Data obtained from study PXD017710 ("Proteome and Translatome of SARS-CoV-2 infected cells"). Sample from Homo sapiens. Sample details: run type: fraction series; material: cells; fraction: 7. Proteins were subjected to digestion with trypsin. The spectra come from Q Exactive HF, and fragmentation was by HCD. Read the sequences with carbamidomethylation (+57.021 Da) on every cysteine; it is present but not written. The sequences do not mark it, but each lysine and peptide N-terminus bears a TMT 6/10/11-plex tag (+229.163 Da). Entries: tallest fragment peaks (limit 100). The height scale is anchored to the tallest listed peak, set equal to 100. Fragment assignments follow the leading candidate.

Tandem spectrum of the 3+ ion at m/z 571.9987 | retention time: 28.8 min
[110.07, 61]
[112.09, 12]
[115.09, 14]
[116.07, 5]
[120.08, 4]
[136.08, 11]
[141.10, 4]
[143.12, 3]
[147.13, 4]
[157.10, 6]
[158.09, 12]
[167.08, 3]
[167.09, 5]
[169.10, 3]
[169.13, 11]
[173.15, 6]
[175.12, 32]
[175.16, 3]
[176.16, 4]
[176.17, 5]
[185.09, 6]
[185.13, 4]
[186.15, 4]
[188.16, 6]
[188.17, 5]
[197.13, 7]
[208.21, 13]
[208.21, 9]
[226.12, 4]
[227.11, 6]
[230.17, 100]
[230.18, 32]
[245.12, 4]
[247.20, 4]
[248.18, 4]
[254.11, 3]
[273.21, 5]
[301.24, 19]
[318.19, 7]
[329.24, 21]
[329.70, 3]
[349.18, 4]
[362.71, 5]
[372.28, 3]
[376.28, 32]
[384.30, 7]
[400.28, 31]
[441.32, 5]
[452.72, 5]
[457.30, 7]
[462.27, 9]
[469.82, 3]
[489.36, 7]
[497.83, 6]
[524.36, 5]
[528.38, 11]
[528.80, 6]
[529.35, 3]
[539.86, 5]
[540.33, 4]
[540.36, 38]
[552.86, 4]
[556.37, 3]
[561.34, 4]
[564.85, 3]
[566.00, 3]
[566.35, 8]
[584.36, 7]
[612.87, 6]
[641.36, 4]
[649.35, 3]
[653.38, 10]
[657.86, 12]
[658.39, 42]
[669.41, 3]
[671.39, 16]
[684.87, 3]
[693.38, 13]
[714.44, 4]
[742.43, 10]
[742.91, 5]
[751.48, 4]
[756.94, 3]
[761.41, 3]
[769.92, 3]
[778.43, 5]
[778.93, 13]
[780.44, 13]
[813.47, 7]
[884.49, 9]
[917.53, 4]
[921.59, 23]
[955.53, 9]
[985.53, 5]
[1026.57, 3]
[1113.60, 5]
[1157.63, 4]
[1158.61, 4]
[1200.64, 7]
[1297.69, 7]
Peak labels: R-NH3 immonium 112.09 | y1-NH3 158.09 | y1 175.12 | tag ion 230.17 | y2-NH3 245.12 | a1 301.24 | b1 329.24 | y6²⁺ 329.70 | y3 349.18 | a2 372.28 | b2 400.28 | y4 462.27 | b9²⁺ 528.80 | a4 556.37 | y5 561.34 | precursor-H2O³⁺ 566.00 | b4-H2O 566.35 | b4 584.36 | y6-NH3 641.36 | y13-NH3²⁺ 649.35 | b5-H2O 653.38 | y13²⁺ 657.86 | y6 658.39 | b5 671.39 | y14²⁺ 693.38 | a6 714.44 | b6 742.43 | b7 813.47 | y8-NH3 884.49 | y9-NH3 955.53 | y10-NH3 1026.57 | y11-NH3 1113.60 | y12-NH3 1200.64 | y13-NH3 1297.69
Best hit: VAPSSAASRPVLSSR
How sure: 99%
Calculated monoisotopic mass: 1712.9736 Da; Cleavages seen: 11 of 14; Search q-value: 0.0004; Order not fixed by the main ion series: P3-S4, S8-R9